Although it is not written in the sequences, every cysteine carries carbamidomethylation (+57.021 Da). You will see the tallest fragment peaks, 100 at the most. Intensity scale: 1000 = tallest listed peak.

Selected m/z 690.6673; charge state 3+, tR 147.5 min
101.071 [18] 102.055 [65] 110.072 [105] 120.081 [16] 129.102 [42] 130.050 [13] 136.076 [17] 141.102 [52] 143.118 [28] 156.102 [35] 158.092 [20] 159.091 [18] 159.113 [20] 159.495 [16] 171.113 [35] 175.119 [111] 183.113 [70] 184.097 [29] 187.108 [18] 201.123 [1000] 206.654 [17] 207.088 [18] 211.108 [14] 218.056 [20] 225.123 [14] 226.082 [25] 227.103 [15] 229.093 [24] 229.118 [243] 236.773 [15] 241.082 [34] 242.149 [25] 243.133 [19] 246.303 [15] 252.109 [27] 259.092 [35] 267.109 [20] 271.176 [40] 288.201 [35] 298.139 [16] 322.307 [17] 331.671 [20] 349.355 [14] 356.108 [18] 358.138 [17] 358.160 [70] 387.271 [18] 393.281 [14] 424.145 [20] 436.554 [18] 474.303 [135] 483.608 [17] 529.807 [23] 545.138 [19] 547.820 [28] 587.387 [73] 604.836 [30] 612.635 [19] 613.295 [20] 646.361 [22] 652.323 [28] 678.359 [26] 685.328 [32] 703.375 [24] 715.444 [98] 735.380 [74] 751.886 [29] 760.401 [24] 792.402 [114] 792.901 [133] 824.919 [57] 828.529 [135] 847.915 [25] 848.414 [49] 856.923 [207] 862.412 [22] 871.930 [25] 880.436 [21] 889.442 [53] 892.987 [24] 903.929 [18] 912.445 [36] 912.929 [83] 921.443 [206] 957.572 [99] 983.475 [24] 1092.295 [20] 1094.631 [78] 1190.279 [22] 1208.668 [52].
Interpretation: DLEENNM(+15.99)NHELQISVLR
Certainty: very high, 99%
Formula: C85H140N26O32S; Calculated mass: 2068.9848 Da; Precursor mass error: -2.3 ppm; Explained intensity: 80%; Backbone bonds with an ion: 16 of 16; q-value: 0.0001; Source protein: BMA-MYO-3 (Bma-myo-3, A0A1P6BIP7); Protein's organism: Brugia malayi; Measured neutral mass: 2068.980 Da; Residues whose order the peaks leave open: none
Matched peaks:
101.071	Q immonium
102.055	E immonium
110.072	H immonium
158.092	y1-NH3
159.113	internal SV-CO
175.119	y1
187.108	internal SV
201.123	a2
211.108	b2-H2O
225.123	internal LE-H2O
229.093	internal NN
229.118	b2
241.082	internal EE-H2O
242.149	internal LQ
243.133	internal LE
252.109	internal NH
259.092	internal EE
267.109	internal HE
271.176	y2-NH3
288.201	y2
358.138	internal ENN
358.160	b3
387.271	y3
474.303	y4
547.820	y9^2
587.387	y5
604.836	y10^2
646.361	y11-CH4SO^2
652.323	y16^3
678.359	y11^2
703.375	y12-CH4SO^2
715.444	y6
735.380	y12^2
760.401	y13-CH4SO^2
792.402	y13^2
792.901	y13^2 isotope
824.919	y14-CH4SO^2
828.529	y7
847.915	y14-H2O^2
848.414	y14-NH3^2
856.923	y14^2
889.442	y15-CH4SO^2
912.445	y15-H2O^2
912.929	y15-NH3^2
921.443	y15^2
957.572	y8
1094.631	y9
1208.668	y10

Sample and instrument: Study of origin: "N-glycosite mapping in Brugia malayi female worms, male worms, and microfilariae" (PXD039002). The sample analysed here came from Brugia malayi. Recorded for this sample: material: whole worms; time: adult male; treatment: PNGase F deglycosylation in 18O water; extract: total tryptic peptides (no enrichment). The proteins underwent trypsin digestion. The instrument in this experiment was Q Exactive.